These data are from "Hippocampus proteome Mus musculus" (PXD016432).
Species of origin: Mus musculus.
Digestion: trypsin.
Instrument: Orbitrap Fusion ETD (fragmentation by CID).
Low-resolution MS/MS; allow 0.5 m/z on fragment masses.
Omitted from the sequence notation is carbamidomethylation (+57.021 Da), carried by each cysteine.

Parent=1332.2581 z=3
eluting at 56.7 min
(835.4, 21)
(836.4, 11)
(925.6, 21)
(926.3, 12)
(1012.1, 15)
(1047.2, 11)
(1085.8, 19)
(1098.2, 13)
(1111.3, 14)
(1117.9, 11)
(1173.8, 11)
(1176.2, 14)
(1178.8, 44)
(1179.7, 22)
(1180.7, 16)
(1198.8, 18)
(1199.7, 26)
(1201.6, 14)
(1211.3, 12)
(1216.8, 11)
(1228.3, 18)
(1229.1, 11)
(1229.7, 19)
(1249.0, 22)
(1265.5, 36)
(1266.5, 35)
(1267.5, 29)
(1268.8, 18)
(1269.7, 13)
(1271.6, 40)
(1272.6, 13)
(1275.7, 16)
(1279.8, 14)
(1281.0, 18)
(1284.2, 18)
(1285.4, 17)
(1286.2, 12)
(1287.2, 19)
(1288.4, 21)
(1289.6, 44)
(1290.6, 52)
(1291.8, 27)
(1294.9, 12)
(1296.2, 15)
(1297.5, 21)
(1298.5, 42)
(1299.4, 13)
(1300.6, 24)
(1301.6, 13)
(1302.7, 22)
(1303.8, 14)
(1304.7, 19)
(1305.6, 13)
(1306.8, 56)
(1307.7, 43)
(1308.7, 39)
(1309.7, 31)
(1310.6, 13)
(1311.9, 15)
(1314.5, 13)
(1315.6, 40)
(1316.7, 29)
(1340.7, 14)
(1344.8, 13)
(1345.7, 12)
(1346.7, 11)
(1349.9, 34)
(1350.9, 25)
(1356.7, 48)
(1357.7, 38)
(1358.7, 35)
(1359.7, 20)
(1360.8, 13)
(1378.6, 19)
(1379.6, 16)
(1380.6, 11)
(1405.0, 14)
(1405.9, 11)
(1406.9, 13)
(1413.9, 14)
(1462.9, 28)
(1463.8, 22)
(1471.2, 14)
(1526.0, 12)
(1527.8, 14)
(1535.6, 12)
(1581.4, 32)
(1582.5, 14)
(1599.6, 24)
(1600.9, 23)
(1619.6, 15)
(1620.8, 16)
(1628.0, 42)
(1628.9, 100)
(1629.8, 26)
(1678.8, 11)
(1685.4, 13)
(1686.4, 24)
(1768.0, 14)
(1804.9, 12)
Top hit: ALYDYDGQEQDELSFKAGDELTKLGEEDEQGWCR
Conf.: highly likely, 90%
PTMs: only the fixed ones | Formula: C171H252N44O65S | Calculated monoisotopic mass: 3993.7487 Da | Mass error: +0.9 ppm | Cleavages seen: 11 of 33 | From protein: Protein kinase C and casein kinase substrate in neurons protein 1 (Pacsin1, Q61644) | Position in protein: 389-422 | Organism: Mus musculus | Neutral mass: 3993.752 Da | Residues the ladder does not order: A1-Y5, G7-Q8, E9-Q10, E12-L13, S14-F15, A17-K23, G25-D28, E29-R34
Annotated peaks:
1356.7	b(24)-18^2
1298.5	b(11)
1628.0	y(28)^2
1265.5	y(10)
1266.5	y(10) isotope
835.4	y(6)
1378.6	y(11)
1228.3	y(21)^2
1379.6	y(11) isotope
1111.3	y(19)^2
1685.4	y(29)^2
1406.9	y(24)^2
1299.4	b(11) isotope
926.3	b(8)
1535.6	y(26)^2
836.4	y(6) isotope
1047.2	y(18)^2